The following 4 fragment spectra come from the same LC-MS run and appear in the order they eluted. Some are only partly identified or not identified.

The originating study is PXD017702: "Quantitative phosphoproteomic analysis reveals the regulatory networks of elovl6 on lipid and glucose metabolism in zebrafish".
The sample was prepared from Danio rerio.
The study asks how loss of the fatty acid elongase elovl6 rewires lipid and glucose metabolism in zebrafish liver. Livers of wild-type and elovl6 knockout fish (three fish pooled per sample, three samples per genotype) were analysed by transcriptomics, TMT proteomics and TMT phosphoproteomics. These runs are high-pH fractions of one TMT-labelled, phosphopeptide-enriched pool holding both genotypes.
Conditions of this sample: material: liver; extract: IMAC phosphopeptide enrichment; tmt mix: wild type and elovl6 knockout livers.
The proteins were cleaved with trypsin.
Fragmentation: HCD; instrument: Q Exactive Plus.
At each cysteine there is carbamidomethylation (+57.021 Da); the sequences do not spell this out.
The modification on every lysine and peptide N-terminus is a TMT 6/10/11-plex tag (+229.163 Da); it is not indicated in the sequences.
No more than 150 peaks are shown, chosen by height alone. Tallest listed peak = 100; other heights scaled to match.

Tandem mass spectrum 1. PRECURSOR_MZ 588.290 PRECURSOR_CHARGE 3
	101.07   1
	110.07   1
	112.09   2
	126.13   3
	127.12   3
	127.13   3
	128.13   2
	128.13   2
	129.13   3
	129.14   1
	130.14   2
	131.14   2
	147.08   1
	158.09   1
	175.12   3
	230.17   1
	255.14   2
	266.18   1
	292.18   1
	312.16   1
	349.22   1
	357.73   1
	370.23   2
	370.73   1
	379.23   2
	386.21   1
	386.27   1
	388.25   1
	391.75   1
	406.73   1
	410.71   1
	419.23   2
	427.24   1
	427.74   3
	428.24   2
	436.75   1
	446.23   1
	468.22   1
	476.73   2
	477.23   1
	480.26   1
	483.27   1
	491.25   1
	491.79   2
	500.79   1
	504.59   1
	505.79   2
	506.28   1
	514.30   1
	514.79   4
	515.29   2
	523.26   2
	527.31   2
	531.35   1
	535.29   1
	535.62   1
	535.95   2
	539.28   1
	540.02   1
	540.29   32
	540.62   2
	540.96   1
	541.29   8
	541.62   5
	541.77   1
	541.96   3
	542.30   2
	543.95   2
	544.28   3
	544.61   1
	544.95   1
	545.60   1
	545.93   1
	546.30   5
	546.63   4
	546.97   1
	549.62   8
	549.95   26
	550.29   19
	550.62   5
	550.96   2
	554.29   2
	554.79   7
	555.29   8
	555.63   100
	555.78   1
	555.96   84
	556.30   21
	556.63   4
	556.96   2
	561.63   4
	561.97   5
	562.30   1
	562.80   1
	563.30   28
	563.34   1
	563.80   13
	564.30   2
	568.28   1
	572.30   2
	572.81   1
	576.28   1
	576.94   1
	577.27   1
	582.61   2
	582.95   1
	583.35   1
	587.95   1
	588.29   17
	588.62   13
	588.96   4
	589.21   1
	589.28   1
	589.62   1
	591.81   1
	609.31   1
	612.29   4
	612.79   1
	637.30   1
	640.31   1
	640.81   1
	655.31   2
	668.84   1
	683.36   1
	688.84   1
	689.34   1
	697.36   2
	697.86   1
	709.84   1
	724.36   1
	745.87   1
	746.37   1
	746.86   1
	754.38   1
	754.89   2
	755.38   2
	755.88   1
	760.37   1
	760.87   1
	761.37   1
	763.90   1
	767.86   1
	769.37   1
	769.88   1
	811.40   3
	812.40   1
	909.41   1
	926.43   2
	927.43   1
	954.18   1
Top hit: RQS(+79.97)RDGVN(+0.98)GPGGPR, 0.90
Molecular formula: C65[13C]4H117N25[15N]O26P
Intensity explained: 68%
From protein: Kinesin light chain 2 isoform X1 (klc2, A0AC58FZH5)
Residues: 505-518
Ion assignments:
y1 175.12
y4 386.21
y5 483.27
y6 540.29
y7 655.31
y8 754.38
y9 811.40
y10 926.43
y11^2+ 541.77
b1 386.27
b5^2+ 476.73
b8^2+ 612.29
y1-NH3 158.09
y2-NH3 255.14
y3-NH3 312.16
y6-NH3 523.26
y10-NH3 909.41
y12-H3PO4^2+ 576.28
y13-H3PO4^2+ 640.31
b3-H3PO4 583.35
b3-H3PO4^2+ 292.18
b4-H3PO4^2+ 370.23
b5-H3PO4^2+ 427.74
b5-NH3^2+ 468.22
b7-H3PO4^2+ 505.79
b8-H3PO4^2+ 563.30
b9-H3PO4^2+ 591.81
b11-H3PO4^2+ 668.84
b12-H3PO4^2+ 697.36
prec-H3PO4^3+ 555.63
prec-NH3^3+ 582.61
prec^3+ 588.29
imm(Q) 101.07
imm(R-NH3) 112.09
cleaved tag 230.17
tag reporter 126.13
tag reporter 127.12
tag reporter 127.13
tag reporter 128.13
tag reporter 128.13
tag reporter 129.13
tag reporter 129.14
tag reporter 130.14
tag reporter 131.14
b4-H3PO4^2+ isotope 370.73
b5-H3PO4^2+ isotope 428.24
b5^2+ isotope 477.23
y6 isotope 541.29
prec-H3PO4^3+ isotope 555.96
prec-H3PO4^3+ 2nd isotope 556.30
prec-H3PO4^3+ 3rd isotope 556.63
b8-H3PO4^2+ isotope 563.80
b8-H3PO4^2+ 2nd isotope 564.30
prec-NH3^3+ isotope 582.95
prec^3+ isotope 588.62
prec^3+ 2nd isotope 588.96
b8^2+ isotope 612.79
y13-H3PO4^2+ isotope 640.81
b12-H3PO4^2+ isotope 697.86
y9 isotope 812.40
y10 isotope 927.43

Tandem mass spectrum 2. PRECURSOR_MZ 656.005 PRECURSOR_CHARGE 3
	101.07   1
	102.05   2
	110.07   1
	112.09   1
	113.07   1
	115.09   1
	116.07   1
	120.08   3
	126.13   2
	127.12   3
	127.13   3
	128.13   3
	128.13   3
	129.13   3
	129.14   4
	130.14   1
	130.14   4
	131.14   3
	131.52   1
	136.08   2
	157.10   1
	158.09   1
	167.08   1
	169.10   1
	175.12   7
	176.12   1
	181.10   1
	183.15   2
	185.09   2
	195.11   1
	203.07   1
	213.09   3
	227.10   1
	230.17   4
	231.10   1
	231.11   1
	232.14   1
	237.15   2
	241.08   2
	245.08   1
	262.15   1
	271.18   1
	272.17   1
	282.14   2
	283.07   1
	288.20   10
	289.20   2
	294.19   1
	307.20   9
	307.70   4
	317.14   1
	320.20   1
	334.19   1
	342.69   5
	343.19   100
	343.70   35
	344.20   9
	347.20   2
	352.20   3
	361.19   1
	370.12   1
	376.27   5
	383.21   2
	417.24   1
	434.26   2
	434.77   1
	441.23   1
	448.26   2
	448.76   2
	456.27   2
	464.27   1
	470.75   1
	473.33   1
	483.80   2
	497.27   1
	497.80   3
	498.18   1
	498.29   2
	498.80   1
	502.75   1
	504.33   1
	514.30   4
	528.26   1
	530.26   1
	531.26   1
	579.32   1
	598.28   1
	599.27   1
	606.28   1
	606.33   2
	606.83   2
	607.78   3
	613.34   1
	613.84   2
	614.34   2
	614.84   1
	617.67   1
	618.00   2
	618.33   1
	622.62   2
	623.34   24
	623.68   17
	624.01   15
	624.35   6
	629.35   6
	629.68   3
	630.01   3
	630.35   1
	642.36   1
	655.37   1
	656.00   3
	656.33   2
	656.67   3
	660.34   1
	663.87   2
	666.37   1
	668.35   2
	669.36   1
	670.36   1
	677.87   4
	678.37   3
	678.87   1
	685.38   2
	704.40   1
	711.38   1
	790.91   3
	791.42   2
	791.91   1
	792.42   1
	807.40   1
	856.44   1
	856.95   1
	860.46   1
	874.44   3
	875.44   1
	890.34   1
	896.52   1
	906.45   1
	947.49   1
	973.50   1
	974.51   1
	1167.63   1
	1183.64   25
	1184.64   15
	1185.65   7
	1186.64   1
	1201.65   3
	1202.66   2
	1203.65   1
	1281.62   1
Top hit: SRPDPLVYS(+79.97)QPEIR, 0.99
Molecular formula: C81[13C]4H138N22[15N]O28P
Intensity explained: 76%
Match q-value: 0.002
From protein: protein-tyrosine-phosphatase (ptpn21, A0A286YBL8)
Residues: 517-530
Ion assignments:
y1 175.12
y2 288.20
y3 417.24
y4 514.30
y5 642.36
y10 1281.62
b2^2+ 237.15
b4 685.38
b4^2+ 343.19
b6^2+ 448.26
b7^2+ 497.80
b8^2+ 579.32
y1-NH3 158.09
y2-NH3 271.18
y4-NH3 497.27
y6-H3PO4 711.38
y7-H3PO4 874.44
y8-H3PO4 973.50
y10-H3PO4 1183.64
b2-NH3 456.27
b4-NH3 668.35
b4-H2O^2+ 334.19
b5-NH3^2+ 383.21
b9-H3PO4^2+ 613.84
b10-H3PO4^2+ 677.87
b12-H3PO4^2+ 790.91
prec-H3PO4^3+ 623.34
prec^3+ 656.00
internal PD-CO 185.09
internal PD 213.09
internal PE 227.10
imm(Q) 101.07
imm(E) 102.05
imm(R-NH3) 112.09
imm(Y) 136.08
cleaved tag 230.17
tag reporter 126.13
tag reporter 127.12
tag reporter 127.13
tag reporter 128.13
tag reporter 128.13
tag reporter 129.13
tag reporter 129.14
tag reporter 130.14
tag reporter 130.14
tag reporter 131.14
y1 isotope 176.12
y2 isotope 289.20
b4^2+ isotope 343.70
b4^2+ 2nd isotope 344.20
b6^2+ isotope 448.76
b7^2+ isotope 498.29
b7^2+ 2nd isotope 498.80
b9-H3PO4^2+ isotope 614.34
b9-H3PO4^2+ 2nd isotope 614.84
prec-H3PO4^3+ isotope 623.68
prec-H3PO4^3+ 2nd isotope 624.01
prec-H3PO4^3+ 3rd isotope 624.35
prec^3+ isotope 656.33
prec^3+ 2nd isotope 656.67
b4-NH3 isotope 669.36
b10-H3PO4^2+ isotope 678.37
b10-H3PO4^2+ 2nd isotope 678.87
b12-H3PO4^2+ isotope 791.42
b12-H3PO4^2+ 2nd isotope 791.91
b12-H3PO4^2+ 3rd isotope 792.42
y7-H3PO4 isotope 875.44
y8-H3PO4 isotope 974.51
y10-H3PO4 isotope 1184.64
y10-H3PO4 2nd isotope 1185.65
y10-H3PO4 3rd isotope 1186.64

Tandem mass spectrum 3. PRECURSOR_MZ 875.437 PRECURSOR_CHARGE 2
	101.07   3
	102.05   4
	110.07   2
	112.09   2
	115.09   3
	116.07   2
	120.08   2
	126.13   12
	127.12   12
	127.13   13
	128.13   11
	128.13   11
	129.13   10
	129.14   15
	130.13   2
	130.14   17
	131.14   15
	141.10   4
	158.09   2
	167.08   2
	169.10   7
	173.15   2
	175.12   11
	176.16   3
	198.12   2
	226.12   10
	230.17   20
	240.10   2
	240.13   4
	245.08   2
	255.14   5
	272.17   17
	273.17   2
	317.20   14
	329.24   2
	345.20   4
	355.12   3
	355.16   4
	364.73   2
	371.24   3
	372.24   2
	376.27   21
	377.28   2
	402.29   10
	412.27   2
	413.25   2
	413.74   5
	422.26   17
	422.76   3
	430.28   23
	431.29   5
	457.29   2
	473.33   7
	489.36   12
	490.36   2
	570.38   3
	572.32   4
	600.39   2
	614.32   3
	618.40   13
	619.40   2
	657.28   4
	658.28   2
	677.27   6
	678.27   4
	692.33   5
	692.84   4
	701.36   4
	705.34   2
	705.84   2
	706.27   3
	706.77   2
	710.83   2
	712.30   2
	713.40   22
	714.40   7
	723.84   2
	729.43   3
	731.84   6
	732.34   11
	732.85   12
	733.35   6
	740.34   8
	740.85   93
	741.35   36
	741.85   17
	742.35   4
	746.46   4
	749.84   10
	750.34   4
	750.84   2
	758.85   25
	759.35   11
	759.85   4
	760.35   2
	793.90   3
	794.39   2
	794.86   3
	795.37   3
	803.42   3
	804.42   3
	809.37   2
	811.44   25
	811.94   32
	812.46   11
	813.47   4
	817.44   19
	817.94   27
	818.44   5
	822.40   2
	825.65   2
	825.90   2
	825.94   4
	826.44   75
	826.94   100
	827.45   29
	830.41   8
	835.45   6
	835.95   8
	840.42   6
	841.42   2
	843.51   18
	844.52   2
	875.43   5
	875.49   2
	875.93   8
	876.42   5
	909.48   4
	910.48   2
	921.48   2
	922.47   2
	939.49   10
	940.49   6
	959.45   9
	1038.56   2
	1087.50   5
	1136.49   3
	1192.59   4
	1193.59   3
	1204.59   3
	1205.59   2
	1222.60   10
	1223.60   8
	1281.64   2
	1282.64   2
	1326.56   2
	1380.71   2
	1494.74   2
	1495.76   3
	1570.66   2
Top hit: SLPADVPES(+79.97)SSVPR, 0.40; else SLPADVPESSS(+79.97)VPR, 0.30; else SLPADVPESS(+79.97)SVPR, 0.25
The doubt is over which residue is modified.
From protein: La-related protein 1B isoform X1 (larp1b, A0AB32TBB5)
Residues: 739-752
Ion assignments, assuming the first:
y1 175.12
y2 272.17
y3 371.24
y6 712.30
b1 317.20
b2 430.28
b5 713.40
b8 1038.56
y1-NH3 158.09
y2-NH3 255.14
y6-H3PO4 614.32
y8-H3PO4 840.42
y9-H3PO4 939.49
y12-H3PO4 1222.60
b2-H2O 412.27
b11-H3PO4 1281.64
b12-H3PO4 1380.71
a2 402.29
prec-H3PO4^2+ 826.44
prec^2+ 875.43
imm(E) 102.05
imm(R-NH3) 112.09
cleaved tag 230.17
tag reporter 126.13
tag reporter 127.12
tag reporter 127.13
tag reporter 128.13
tag reporter 128.13
tag reporter 129.13
tag reporter 129.14
tag reporter 130.13
tag reporter 130.14
tag reporter 131.14
y2 isotope 273.17
b2 isotope 431.29
b5 isotope 714.40
prec-H3PO4^2+ isotope 826.94
prec-H3PO4^2+ 2nd isotope 827.45
y8-H3PO4 isotope 841.42
prec^2+ isotope 875.93
y9-H3PO4 isotope 940.49
y12-H3PO4 isotope 1223.60
b11-H3PO4 isotope 1282.64

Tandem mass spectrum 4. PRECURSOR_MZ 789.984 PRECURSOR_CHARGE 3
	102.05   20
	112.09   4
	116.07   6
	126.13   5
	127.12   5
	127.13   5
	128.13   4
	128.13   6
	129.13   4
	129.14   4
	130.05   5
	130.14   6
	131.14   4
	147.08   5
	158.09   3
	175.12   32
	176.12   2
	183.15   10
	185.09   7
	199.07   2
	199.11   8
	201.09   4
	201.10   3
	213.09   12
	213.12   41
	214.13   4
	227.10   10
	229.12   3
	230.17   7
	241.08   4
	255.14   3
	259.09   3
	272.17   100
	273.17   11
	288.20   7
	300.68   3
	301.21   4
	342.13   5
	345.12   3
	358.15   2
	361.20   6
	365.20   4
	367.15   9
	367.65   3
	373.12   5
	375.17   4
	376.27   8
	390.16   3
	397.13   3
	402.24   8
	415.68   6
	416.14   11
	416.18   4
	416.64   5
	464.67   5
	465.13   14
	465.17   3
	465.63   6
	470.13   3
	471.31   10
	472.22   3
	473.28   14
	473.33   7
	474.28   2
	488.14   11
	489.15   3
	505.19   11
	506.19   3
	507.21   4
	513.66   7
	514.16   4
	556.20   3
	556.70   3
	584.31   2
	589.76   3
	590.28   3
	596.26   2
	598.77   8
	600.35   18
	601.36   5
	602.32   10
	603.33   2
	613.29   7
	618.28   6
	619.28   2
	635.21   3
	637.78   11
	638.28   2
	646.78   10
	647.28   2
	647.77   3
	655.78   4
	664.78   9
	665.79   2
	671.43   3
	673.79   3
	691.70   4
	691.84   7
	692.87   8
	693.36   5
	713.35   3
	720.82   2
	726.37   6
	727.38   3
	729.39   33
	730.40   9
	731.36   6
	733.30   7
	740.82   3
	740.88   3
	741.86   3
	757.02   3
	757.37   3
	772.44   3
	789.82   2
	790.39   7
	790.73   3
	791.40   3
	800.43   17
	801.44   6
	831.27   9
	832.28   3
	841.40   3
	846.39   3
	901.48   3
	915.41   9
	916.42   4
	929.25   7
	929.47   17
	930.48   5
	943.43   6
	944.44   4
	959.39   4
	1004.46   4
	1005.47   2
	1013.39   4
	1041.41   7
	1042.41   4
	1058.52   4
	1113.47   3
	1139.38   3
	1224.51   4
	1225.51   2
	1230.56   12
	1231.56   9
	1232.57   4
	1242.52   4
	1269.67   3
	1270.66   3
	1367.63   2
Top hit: AGLEEAEES(+79.97)ES(+79.97)DEEANLR selected as M+1, 0.99
Molecular formula: C86[13C]4H146N23[15N]O46P2
Intensity explained: 32%
From protein: Something about silencing protein 10 (utp3, Q66I02)
Residues: 347-364
Ion assignments:
y1 175.12
y2 288.20
y3 402.24
y4 473.28
y5 602.32
y7 846.39
y8 1013.39
b1 301.21
b3 471.31
b4 600.35
b5 729.39
b6 800.43
b7 929.47
b8 1058.52
y1-NH3 158.09
y5-H2O 584.31
y6-H2O 713.35
y8-H3PO4 915.41
a6 772.44
a7 901.48
imm(E) 102.05
imm(R-NH3) 112.09
cleaved tag 230.17
tag reporter 126.13
tag reporter 127.12
tag reporter 127.13
tag reporter 128.13
tag reporter 128.13
tag reporter 129.13
tag reporter 129.14
tag reporter 130.14
tag reporter 131.14
y1 isotope 176.12
y4 isotope 474.28
b4 isotope 601.36
y5 isotope 603.33
b5 isotope 730.40
b6 isotope 801.44
y8-H3PO4 isotope 916.42
b7 isotope 930.48